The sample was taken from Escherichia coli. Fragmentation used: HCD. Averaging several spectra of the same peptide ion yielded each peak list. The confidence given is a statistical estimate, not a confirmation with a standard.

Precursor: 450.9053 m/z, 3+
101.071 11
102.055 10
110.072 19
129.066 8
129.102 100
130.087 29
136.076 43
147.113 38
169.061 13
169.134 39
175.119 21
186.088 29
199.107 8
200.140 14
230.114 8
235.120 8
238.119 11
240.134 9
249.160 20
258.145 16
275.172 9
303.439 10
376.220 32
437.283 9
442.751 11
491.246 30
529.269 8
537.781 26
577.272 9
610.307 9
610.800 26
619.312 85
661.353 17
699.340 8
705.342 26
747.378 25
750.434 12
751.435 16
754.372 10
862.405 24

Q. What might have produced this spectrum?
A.
1. LYREQGLDTQK - 99%

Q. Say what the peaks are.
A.
- imm. Q, 101.071
- imm. E, 102.055
- y1-H2O+, 129.102
- y1-NH3+, 130.087
- imm. Y, 136.076
- y1+, 147.113
- internal QG, 186.088
- internal TQ, 230.114
- a2+, 249.160
- y2-NH3+, 258.145
- y2+, 275.172
- y3+, 376.220
- y4+, 491.246
- y9-NH3++, 529.269
- y9++, 537.781
- internal YREQ, 577.272
- y10-H2O++, 610.307
- y10-NH3++, 610.800
- y10++, 619.312
- y6+, 661.353
- b6+, 747.378

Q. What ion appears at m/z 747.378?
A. Peak at m/z 747.378, assigned b6+: the first 6 residues (LYREQG), charge 1+.

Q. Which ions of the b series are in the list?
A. b6.